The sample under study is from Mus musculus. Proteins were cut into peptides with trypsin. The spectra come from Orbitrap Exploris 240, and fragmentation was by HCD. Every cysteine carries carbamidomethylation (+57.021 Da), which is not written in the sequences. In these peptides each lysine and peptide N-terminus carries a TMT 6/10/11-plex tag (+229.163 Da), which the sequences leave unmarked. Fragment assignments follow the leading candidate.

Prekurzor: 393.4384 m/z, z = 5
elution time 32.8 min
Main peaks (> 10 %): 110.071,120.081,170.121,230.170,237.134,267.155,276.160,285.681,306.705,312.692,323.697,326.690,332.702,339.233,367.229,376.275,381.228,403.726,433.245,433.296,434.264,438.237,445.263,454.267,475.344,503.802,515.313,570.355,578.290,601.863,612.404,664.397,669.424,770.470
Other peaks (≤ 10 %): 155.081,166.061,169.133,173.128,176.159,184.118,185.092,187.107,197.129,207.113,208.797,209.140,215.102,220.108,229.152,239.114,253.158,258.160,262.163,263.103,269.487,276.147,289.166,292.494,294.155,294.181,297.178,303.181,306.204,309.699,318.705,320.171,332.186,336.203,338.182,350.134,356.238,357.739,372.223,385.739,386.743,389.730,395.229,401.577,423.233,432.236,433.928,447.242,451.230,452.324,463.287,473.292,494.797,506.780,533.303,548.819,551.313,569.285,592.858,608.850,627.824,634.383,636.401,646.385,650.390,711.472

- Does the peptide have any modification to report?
  No modification to report.

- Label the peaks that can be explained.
  * 376.275 = y1
* 433.296 = y2
* 570.355 = y3
* 285.681 = y3(2+)
* 669.424 = y4
* 770.470 = y5
* 385.739 = y5(2+)
* 454.267 = y6(2+)
* 303.181 = y6(3+)
* 503.802 = y7(2+)
* 336.203 = y7(3+)
* 601.863 = y9(2+)
* 401.577 = y9(3+)
* 650.390 = y10(2+)
* 433.928 = y10(3+)
* 367.229 = b1
* 184.118 = b1(2+)
* 551.313 = b3
* 276.160 = b3(2+)
* 664.397 = b4
* 332.702 = b4(2+)
* 381.228 = b5(2+)
* 445.263 = y6-18(2+)
* 494.797 = y7-18(2+)
* 592.858 = y9-18(2+)
* 533.303 = b3-18
* 267.155 = b3-18(2+)
* 646.385 = b4-18
* 323.697 = b4-18(2+)
* 372.223 = b5-18(2+)
* 339.233 = a1
* 636.401 = a4
* 169.133 = int PV-28
* 185.092 = int PS
* 197.129 = int PV
* 209.140 = int VH-28
* 237.134 = int VH
* 239.114 = int HT
* 294.155 = int VHG
* 294.181 = int PPV
* 320.171 = int VHT-18
* 338.182 = int VHT
* 395.229 = int PSLP
* 110.071 = immonium H
* 230.170 = intact tag
* 434.264 = y10(3+)+i

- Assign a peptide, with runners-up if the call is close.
  1. HPSLPPVVHTVHGK, probability 0.99